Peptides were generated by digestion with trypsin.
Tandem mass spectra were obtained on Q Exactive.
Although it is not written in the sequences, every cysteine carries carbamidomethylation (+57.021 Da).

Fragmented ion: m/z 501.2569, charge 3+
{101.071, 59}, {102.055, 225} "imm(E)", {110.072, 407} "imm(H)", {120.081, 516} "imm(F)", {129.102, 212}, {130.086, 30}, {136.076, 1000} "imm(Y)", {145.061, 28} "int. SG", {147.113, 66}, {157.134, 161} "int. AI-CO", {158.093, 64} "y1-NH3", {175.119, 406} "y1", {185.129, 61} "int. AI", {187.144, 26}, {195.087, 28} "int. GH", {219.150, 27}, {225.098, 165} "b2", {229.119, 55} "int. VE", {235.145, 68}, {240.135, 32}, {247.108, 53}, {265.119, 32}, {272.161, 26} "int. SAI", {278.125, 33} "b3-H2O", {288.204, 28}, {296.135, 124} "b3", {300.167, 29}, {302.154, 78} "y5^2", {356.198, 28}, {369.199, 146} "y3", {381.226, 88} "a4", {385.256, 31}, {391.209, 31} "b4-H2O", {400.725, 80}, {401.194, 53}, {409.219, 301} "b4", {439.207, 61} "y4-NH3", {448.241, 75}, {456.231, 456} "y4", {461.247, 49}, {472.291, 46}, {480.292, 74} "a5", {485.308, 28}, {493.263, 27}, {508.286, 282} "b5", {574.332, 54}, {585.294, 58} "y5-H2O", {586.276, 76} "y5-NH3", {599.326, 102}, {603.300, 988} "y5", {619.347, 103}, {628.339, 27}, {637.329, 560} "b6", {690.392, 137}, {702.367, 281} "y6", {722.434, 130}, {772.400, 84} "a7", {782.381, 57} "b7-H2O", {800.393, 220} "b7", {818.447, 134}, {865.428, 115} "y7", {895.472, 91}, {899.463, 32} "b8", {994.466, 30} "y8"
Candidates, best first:
1. HSAIVEYVFSGHR - firm
Formula: C68H100N20O19
Calculated mass: 1500.7474 Da
Stretches of unproven order: H1-S2, G11-H12